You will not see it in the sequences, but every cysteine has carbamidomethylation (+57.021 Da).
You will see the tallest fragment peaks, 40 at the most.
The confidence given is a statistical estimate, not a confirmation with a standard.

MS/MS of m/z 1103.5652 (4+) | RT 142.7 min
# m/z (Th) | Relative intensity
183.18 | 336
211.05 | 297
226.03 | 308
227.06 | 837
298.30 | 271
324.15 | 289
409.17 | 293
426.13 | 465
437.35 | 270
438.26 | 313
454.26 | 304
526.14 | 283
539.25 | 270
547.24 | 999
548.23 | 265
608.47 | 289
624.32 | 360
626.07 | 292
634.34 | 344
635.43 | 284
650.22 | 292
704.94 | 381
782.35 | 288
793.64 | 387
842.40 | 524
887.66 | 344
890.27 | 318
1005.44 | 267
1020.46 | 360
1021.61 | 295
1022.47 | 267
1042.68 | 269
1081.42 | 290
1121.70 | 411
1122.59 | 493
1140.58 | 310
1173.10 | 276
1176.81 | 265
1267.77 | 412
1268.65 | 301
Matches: {"EVAHNVQELTPQVEAVTPLINEPEPLPTPEAQIS[Phospho]IPESSK": "85%"}
Modifications: phosphorylation on S34; Chemical formula: C191H309N48O69P; Explained intensity: 38%; Bonds covered: 7 of 39; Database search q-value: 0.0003; Protein match: Cruciform DNA-recognizing protein 1 (CRP1, P38845); Protein positions: 286-325; Taxon: Saccharomyces cerevisiae; Stretches of unproven order: E1-H4, N5-V6, Q7-E8, T10-E24, P25-L26, P27-I35, P36-K40
Ion assignments: 547.24 -> y5, 842.40 -> y8-H3PO4, 1267.77 -> y12-H3PO4, 1121.70 -> b10 or y20++, 1020.46 -> b9, 887.66 -> y16++, 454.26 -> b8++, 211.05 -> b2-H2O, 1021.61 -> b9 isotope, 409.17 -> a4, 650.22 -> b6, 782.35 -> y14++, 437.35 -> b4, 548.23 -> y5 isotope

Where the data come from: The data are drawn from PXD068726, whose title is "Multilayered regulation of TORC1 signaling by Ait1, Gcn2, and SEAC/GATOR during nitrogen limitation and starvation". The sample was obtained from Saccharomyces cerevisiae. Protein cleavage by trypsin. The mass spectrometer used for acquisition was Orbitrap Fusion Lumos. Expect fragment mass errors of up to 0.5 m/z.